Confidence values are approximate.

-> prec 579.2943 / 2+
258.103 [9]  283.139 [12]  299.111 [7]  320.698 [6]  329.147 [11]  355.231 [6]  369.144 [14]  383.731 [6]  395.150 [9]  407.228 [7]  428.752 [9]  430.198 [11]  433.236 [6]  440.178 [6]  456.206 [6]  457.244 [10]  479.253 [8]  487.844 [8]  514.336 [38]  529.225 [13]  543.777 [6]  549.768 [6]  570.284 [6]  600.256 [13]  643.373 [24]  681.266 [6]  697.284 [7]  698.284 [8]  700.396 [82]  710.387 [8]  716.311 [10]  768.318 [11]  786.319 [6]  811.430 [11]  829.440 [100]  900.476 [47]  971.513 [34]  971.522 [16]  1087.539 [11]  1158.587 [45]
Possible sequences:
* ADAAEGEAAKPK (very high)
Modified residues: none | Calculated mass: 1156.5724 Da | Error: +1.4 ppm | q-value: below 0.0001 | Taxon: Brucella abortus | Precursor neutral mass: 1156.574 Da | Stretches of unproven order: K10-K12
Identified fragments:
258.103 [9][b3]  283.139 [12][?]  299.111 [7][?]  320.698 [6][?]  329.147 [11][b4]  355.231 [6][y3-NH3]  369.144 [14][?]  383.731 [6][?]  395.150 [9][?]  407.228 [7][?]  428.752 [9][?]  430.198 [11][?]  433.236 [6][?]  440.178 [6][b5-H2O]  456.206 [6][?]  457.244 [10][?]  479.253 [8][?]  487.844 [8][?]  514.336 [38][y5]  529.225 [13][?]  543.777 [6][y11 2+]  549.768 [6][?]  570.284 [6][precursor-H2O 2+]  600.256 [13][?]  643.373 [24][y6]  681.266 [6][?]  697.284 [7][b8-H2O]  698.284 [8][?]  700.396 [82][y7]  710.387 [8][?]  716.311 [10][?]  768.318 [11][b9-H2O]  786.319 [6][b9]  811.430 [11][y8-H2O]  829.440 [100][y8]  900.476 [47][y9]  971.513 [34][y10]  971.522 [16][?]  1087.539 [11][?]  1158.587 [45][?]

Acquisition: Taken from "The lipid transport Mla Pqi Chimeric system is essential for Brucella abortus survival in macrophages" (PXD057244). The sample analysed here came from Brucella abortus. Sample details: material: cell lysate; extract: Strep-tag affinity pull-down of MpcA (MagStrep XT beads). enzyme=trypsin. Acquisition instrument: timsTOF Pro.